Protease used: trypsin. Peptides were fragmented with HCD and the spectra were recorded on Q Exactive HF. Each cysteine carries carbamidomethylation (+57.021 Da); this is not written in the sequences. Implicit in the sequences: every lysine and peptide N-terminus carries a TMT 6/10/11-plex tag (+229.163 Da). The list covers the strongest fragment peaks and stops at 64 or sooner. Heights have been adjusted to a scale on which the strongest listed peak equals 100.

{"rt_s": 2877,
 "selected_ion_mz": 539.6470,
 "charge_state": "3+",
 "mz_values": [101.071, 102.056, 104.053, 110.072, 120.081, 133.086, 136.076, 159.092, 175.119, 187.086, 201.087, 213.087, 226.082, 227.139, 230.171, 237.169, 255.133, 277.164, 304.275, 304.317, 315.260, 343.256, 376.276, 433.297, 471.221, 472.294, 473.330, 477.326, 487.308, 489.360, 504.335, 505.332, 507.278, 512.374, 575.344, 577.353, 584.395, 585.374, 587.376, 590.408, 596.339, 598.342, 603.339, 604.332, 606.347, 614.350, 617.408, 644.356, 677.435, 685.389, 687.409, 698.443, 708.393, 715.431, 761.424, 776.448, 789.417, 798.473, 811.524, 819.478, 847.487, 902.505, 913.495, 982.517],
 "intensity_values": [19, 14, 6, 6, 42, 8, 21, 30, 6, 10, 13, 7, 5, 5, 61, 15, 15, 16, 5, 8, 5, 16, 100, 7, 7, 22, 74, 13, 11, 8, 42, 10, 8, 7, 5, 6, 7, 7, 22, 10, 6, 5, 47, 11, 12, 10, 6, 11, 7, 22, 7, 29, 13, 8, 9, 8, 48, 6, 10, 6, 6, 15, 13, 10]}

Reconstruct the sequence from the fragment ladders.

The precursor, m/z 539.6470 with charge state 3+, has neutral mass 1615.919 Da.

Starting from water plus a proton (19.018), the y series reads from the C-terminus:
y1 376.276: +357.258 = K(+229.16)
y2 473.330: +97.054 = P
y3 587.376: +114.046 = N
y4 715.431: +128.055 = Q
Final y -> MH+: 901.50 = an unread stretch

b series, reading in from the N-terminus, initial value a proton (1.007):
b1 343.256: +342.249 = L/I with the terminal +229.16
b2 472.294: +129.038 = E
b3 603.339: +131.045 = M
b4 789.417: +186.078 = W
b5 902.505: +113.088 = L/I

With a calculated mass of 1615.916 Da, LEMWLQNPK is the matched peptide. The steps do not tell L from I, so the letters chosen there are not shown by the ladders.

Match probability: 0.99
What each peak is: y1 at 376.276 | y2 at 473.330 | tag ion at 230.171 | b4 at 789.417 | b3 at 603.339 | W immonium at 159.092 | b2 at 472.294 | y3 at 587.376 | Q immonium at 101.071 | b1 at 343.256 | b5 at 902.505 | y2++ at 237.169 | E immonium at 102.056 | a4 at 761.424 | y4 at 715.431 | M immonium at 104.053 | a1 at 315.260 | a3 at 575.344